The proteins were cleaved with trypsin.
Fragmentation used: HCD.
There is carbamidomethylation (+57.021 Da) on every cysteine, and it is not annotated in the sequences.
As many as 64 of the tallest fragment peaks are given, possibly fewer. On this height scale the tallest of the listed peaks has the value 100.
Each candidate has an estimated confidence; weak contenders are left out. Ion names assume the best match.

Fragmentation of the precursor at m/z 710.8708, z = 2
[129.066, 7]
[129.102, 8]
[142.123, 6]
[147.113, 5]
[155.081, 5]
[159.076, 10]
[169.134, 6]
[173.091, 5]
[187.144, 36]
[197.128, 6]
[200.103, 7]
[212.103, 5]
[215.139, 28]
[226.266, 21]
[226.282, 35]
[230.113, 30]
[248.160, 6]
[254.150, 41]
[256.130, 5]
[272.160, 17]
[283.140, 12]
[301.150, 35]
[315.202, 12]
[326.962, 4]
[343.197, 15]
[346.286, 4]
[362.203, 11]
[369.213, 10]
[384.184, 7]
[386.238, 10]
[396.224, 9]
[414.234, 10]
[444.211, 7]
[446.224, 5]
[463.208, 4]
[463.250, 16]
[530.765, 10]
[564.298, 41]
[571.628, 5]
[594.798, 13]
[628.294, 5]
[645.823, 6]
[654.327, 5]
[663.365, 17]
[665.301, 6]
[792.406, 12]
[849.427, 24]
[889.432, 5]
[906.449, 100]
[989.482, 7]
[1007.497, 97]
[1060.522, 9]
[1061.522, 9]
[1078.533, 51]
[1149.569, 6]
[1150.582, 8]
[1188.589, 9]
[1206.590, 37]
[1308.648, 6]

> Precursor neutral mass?
(m/z − 1.00728) × 2 = 1419.727 Da.

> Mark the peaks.
y(1) +K (147.11), y(2) +T (248.16), y(3) +N (362.20), y(4) +T (463.25), y(5) +T (564.30), y(6) +V (663.37), y(7) +E (792.41), y(8) +G (849.43), y(9) +G (906.45), y(10) +T (1007.50), y(11) +A (1078.53), y(12) +A (1149.57), y(13) +G (1206.59), y(14)++ +T (654.33), b(2) +LT (215.14), b(3) +G (272.16), b(4) +A (343.20), b(5) +A (414.23), y(1)-H2O (129.10), y(4)-NH3 (446.22), y(9)-NH3 (889.43), y(10)-H2O (989.48), y(11)-H2O (1060.52), y(11)-H2O++ (530.77), y(13)-H2O (1188.59), y(13)-H2O++ (594.80), b(2)-H2O (197.13), b(3)-H2O (254.15), b(5)-H2O (396.22), a(2) (187.14), a(4) (315.20), a(5) (386.24), int(GA) (129.07), int(AT-H2O) (155.08), int(TG) (159.08), int(AT) (173.09), int(GAA) (200.10), int(TGA-H2O) (212.10), int(TGA) (230.11), int(TGAA) (301.15), y(11)-H2O M+1 (1061.52), y(12) M+1 (1150.58)

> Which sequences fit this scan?
1. LTGAATGGEVTTNTK	secure